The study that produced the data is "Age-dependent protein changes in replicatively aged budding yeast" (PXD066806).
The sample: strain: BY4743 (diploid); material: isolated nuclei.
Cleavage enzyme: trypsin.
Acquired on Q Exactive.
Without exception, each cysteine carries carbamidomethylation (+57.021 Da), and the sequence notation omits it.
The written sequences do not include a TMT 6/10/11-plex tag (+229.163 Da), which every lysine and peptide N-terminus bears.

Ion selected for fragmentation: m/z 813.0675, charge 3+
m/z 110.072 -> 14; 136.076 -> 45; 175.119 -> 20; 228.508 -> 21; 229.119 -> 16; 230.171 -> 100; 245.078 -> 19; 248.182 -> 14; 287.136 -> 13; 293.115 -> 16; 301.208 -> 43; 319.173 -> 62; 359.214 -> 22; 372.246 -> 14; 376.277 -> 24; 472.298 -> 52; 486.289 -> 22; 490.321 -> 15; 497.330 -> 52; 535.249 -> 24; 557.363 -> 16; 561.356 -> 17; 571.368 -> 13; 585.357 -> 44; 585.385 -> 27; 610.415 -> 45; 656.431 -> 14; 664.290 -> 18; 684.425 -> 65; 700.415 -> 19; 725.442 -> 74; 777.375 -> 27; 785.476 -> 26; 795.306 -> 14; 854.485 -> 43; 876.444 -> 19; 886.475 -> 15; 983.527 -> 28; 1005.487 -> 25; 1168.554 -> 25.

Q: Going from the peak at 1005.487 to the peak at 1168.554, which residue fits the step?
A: A gap of 163.067 fits tyrosine (Y), residue mass 163.063.

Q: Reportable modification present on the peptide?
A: Modifications to report: none.

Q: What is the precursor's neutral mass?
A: 2436.181 Da, calculated as (m/z − 1.00728) × 3.

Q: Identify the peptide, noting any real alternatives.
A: APVIDEETGQYEVLETDGSR
Probability correct: 99%

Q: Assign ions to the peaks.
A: 136.076 -> imm. Y | 175.119 -> y1 | 229.119 -> internal ID | 230.171 -> whole tag | 245.078 -> internal DE | 287.136 -> internal TGQ | 293.115 -> internal YE | 301.208 -> b1 | 319.173 -> y3 | 497.330 -> b3 | 535.249 -> y5 | 610.415 -> b4 | 664.290 -> y6 | 725.442 -> b5 | 777.375 -> y7 | 854.485 -> b6 | 876.444 -> y8 | 983.527 -> b7 | 1005.487 -> y9 | 1168.554 -> y10